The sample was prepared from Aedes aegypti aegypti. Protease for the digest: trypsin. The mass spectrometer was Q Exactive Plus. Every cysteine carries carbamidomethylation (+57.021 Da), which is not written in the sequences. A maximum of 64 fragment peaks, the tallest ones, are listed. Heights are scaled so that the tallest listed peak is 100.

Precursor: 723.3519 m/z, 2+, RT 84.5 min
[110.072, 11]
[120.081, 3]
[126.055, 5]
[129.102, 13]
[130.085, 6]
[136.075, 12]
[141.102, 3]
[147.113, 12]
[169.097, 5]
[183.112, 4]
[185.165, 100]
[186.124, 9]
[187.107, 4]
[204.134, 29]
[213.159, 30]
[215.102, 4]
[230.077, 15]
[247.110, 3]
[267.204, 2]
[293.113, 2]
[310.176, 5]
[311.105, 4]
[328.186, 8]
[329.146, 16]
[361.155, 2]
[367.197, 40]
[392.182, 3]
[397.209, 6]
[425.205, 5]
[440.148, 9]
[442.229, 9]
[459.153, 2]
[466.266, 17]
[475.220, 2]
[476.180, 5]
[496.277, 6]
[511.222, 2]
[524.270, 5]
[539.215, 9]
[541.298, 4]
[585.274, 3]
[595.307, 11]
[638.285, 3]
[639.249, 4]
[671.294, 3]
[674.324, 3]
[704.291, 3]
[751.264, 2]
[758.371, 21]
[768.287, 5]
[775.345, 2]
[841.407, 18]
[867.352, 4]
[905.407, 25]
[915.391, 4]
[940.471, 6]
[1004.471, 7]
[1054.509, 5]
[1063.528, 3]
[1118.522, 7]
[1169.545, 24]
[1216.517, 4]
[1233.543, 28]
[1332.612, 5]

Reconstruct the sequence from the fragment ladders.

The 2+ precursor at m/z 723.3519 corresponds to a neutral mass of 1444.689 Da.

Series: y; read from: C-terminus; start: water plus a proton (19.018):
y1 147.113: +128.095 = K
y2 204.134: +57.021 = G
y3 367.197: +163.063 = Y
y4 466.266: +99.069 = V
y5 595.307: +129.041 = E
y6 758.371: +163.064 = Y
y7 905.407: +147.036 = M(+15.99)
y8 1004.471: +99.064 = V
y9 1118.522: +114.051 = N
y10 1233.543: +115.021 = D
y11 1332.612: +99.069 = V
From the final y ion to the whole peptide (MH+): 113.08 = L/I

b ions in order from the N-terminus, measured from a proton (1.007):
b2 213.159: +212.152 = tentatively L/I + V, order unknown
b3 328.186: +115.027 = D
b4 442.229: +114.043 = N
b5 541.298: +99.069 = V

The spectrum is assigned to LVDNVM(+15.99)YEVYGK, calculated mass 1444.691 Da. The mass differences alone cannot distinguish L from I.

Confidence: 99%
Fragment matches: 147.113 is y1, 204.134 is y2, 367.197 is y3, 466.266 is y4, 595.307 is y5, 758.371 is y6, 905.407 is y7, 1004.471 is y8, 1118.522 is y9, 1233.543 is y10, 1332.612 is y11, 213.159 is b2, 328.186 is b3, 442.229 is b4, 541.298 is b5, 129.102 is y1-H2O, 130.085 is y1-NH3, 186.124 is y2-H2O, 187.107 is y2-NH3, 841.407 is y7-CH4SO, 940.471 is y8-CH4SO, 1169.545 is y10-CH4SO, 1216.517 is y10-NH3, 310.176 is b3-H2O, 425.205 is b4-NH3, 524.270 is b5-NH3, 185.165 is a2, 215.102 is internal VD, 230.077 is internal DN, 247.110 is internal VM(+15.99), 293.113 is internal YE, 311.105 is internal M(+15.99)Y, 329.146 is internal VDN, 361.155 is internal NVM(+15.99), 392.182 is internal YEV, 440.148 is internal M(+15.99)YE, 476.180 is internal DNVM(+15.99), 539.215 is internal VM(+15.99)YE, 136.075 is Imm-Y